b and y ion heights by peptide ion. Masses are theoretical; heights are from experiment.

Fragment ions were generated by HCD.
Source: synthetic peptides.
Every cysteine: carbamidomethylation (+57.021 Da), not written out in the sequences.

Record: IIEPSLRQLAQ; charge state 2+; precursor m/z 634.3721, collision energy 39
147.076 62 y1
218.114 26 y2
227.175 90 b2
356.218 6 b3
456.767 8 y8++
459.256 2 y4
540.303 1 b5
615.357 7 y5
728.441 6 y6
809.488 2 b7
815.473 15 y7
912.526 100 y8
937.547 2 b8
1041.569 35 y9
1050.631 2 b9
1121.668 2 b10
1154.653 5 y10

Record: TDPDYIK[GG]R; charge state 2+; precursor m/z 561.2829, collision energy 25
217.082 7 b2
417.257 2 y2
453.246 100 y6++
510.759 3 y7++
530.341 3 y3
693.404 4 y4
808.431 3 y5
905.484 14 y6

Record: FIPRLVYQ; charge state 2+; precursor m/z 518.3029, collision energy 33
147.076 11 y1
261.160 5 b2
310.140 5 y2
388.227 4 y6++
627.398 4 b5
726.466 5 b6
775.446 100 y6
889.529 5 b7

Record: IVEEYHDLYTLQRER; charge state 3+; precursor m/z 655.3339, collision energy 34
175.119 35 y1
213.160 31 b2
304.162 5 y2
342.202 6 b3
471.245 4 b4
539.804 31 y8++
588.321 4 y4
597.317 26 y9++
665.847 34 y10++
747.378 46 y11++
802.453 5 y6
811.900 35 y12++
876.421 100 y13++
925.955 33 y14++
965.516 5 y7
1078.600 9 y8
1193.627 4 y9

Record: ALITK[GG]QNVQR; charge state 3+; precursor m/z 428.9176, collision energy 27
175.119 28 y1
185.128 62 b2
298.213 4 b3
303.178 51 y2
402.246 29 y3
443.746 44 y6++
494.270 100 y7++
516.289 65 y4
550.812 76 y8++
644.347 95 y5
886.485 30 y6
987.533 17 y7

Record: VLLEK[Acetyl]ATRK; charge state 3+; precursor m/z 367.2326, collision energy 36
147.113 7 y1
213.160 11 b2
303.214 9 y2
323.206 24 y5++
348.718 1 b6++
387.727 8 y6++
404.262 28 y3
444.269 8 y7++
475.299 93 y4
645.404 94 y5
774.447 100 y6
887.531 17 y7

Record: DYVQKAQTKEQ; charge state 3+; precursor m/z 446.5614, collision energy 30
147.076 43 y1
276.119 7 y2
279.098 50 b2
404.214 13 y3
416.730 50 y7++
480.759 37 y8++
505.262 30 y4
530.293 100 y9++
633.320 17 y5
634.320 7 b5
704.357 43 y6
705.357 17 b6
832.452 43 y7

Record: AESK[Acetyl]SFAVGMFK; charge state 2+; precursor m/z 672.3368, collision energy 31
147.113 11 y1
201.087 30 b2
288.119 3 b3
294.181 21 y2
425.222 6 y3
458.225 1 b4
482.243 43 y4
528.781 6 y9++
572.297 6 y10++
581.312 25 y5
652.349 26 y6
799.417 33 y7
886.449 100 y8
1056.555 14 y9
1143.587 38 y10

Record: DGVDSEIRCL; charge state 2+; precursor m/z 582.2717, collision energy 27
132.102 10 y1
173.056 12 b2
272.124 23 b3
292.133 12 y2
387.151 24 b4
446.713 2 y7++
448.234 36 y3
474.183 3 b5
496.247 6 y8++
516.724 5 b9++
561.318 39 y4
603.226 5 b6
690.360 23 y5
716.310 3 b7
777.392 53 y6
872.411 8 b8
892.419 100 y7
991.488 4 y8
1032.442 3 b9
1048.509 4 y9

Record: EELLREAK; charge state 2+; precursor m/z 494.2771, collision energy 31
147.113 41 y1
218.150 55 y2
259.092 54 b2
347.193 5 y3
365.235 26 y6++
372.177 6 b3
429.756 17 y7++
503.294 29 y4
616.378 57 y5
641.362 16 b5
729.462 100 y6
770.404 32 b6
841.441 34 b7
858.504 20 y7

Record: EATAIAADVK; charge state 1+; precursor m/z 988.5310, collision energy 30
147.113 26 y1
246.181 50 y2
302.135 27 b3
361.208 34 y3
373.172 92 b4
432.245 57 y4
486.256 63 b5
503.282 100 y5
557.293 42 b6
616.366 21 y6
628.330 22 b7
687.404 20 y7
743.357 41 b8

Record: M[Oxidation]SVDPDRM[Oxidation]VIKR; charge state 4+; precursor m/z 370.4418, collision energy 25
175.119 3 y1
235.075 3 b2
273.506 2 y6+++
303.214 5 y2
334.143 1 b3
344.199 100 y8+++
382.541 33 y9+++
409.755 4 y6++
415.564 6 y10+++
416.298 3 y3
444.575 4 y11+++
449.170 3 b4
467.269 5 y7++
515.795 42 y8++
573.308 26 y9++
622.843 1 y10++

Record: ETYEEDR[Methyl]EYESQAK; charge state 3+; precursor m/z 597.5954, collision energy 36
147.113 47 y1
218.150 56 y2
231.098 13 b2
346.208 7 y3
433.241 36 y4
512.757 28 y8++
562.283 19 y5
570.270 41 y9++
634.791 90 y10++
699.313 100 y11++
725.346 11 y6
780.844 55 y12++
831.368 7 y13++
854.389 7 y7
937.390 3 b7